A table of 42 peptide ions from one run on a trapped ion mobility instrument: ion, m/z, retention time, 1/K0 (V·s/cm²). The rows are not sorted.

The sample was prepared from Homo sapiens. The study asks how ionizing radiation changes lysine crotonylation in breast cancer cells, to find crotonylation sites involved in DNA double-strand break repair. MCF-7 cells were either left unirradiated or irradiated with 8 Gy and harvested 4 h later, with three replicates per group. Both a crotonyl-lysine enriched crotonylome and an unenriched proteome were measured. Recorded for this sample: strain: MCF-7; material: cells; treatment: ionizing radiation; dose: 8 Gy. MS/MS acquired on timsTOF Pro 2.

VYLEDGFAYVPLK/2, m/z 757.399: 62.9 min, 1/K0 1.067
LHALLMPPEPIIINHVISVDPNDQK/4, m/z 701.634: 70.0 min, 1/K0 0.959
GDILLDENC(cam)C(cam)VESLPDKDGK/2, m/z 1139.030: 39.3 min, 1/K0 1.242
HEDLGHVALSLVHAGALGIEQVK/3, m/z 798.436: 66.2 min, 1/K0 1.013
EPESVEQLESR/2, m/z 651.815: 16.2 min, 1/K0 0.954
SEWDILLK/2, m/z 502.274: 55.0 min, 1/K0 0.859
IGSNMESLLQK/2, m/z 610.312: 33.0 min, 1/K0 0.949
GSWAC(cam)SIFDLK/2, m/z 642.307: 61.3 min, 1/K0 0.976
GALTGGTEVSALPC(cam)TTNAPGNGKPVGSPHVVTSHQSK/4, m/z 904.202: 27.8 min, 1/K0 1.050
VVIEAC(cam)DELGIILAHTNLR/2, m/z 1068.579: 75.4 min, 1/K0 1.280
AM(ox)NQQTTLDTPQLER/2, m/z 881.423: 22.1 min, 1/K0 1.091
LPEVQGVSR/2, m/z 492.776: 15.3 min, 1/K0 0.827
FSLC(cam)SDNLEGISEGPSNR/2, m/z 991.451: 45.6 min, 1/K0 1.124
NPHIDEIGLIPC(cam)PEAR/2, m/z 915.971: 43.8 min, 1/K0 1.154
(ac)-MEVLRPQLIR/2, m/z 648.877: 55.9 min, 1/K0 0.992
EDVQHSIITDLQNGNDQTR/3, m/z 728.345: 35.2 min, 1/K0 0.886
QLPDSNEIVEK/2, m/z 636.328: 19.0 min, 1/K0 0.968
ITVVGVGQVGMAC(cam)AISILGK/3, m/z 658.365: 80.4 min, 1/K0 0.958
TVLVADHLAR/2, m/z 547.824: 15.1 min, 1/K0 0.922
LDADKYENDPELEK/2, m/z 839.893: 16.9 min, 1/K0 1.081
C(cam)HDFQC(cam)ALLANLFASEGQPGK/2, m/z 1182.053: 68.6 min, 1/K0 1.277
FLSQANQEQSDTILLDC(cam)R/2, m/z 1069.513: 44.6 min, 1/K0 1.204
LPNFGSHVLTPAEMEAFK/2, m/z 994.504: 56.8 min, 1/K0 1.212
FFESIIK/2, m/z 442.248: 41.2 min, 1/K0 0.813
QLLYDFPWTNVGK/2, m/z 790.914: 71.5 min, 1/K0 1.063
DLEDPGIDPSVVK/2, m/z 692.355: 40.4 min, 1/K0 0.991
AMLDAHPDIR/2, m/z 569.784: 16.4 min, 1/K0 0.920
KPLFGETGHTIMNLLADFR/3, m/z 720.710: 75.6 min, 1/K0 0.927
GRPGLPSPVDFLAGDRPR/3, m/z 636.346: 46.7 min, 1/K0 0.929
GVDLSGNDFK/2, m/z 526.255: 21.5 min, 1/K0 0.842
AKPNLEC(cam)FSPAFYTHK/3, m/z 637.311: 32.5 min, 1/K0 0.893
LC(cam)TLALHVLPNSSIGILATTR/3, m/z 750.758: 68.2 min, 1/K0 0.946
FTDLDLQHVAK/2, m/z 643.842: 26.9 min, 1/K0 1.002
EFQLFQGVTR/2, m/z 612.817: 48.3 min, 1/K0 0.930
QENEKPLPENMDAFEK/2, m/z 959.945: 27.4 min, 1/K0 1.129
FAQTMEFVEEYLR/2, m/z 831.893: 71.8 min, 1/K0 1.091
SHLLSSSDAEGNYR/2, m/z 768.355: 9.3 min, 1/K0 1.016
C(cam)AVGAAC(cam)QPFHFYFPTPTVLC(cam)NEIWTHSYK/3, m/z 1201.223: 78.9 min, 1/K0 1.165
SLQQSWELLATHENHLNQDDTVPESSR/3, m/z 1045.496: 45.5 min, 1/K0 1.104
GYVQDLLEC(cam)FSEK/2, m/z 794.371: 72.1 min, 1/K0 1.057
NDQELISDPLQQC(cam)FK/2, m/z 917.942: 52.9 min, 1/K0 1.133
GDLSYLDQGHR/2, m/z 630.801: 13.8 min, 1/K0 0.973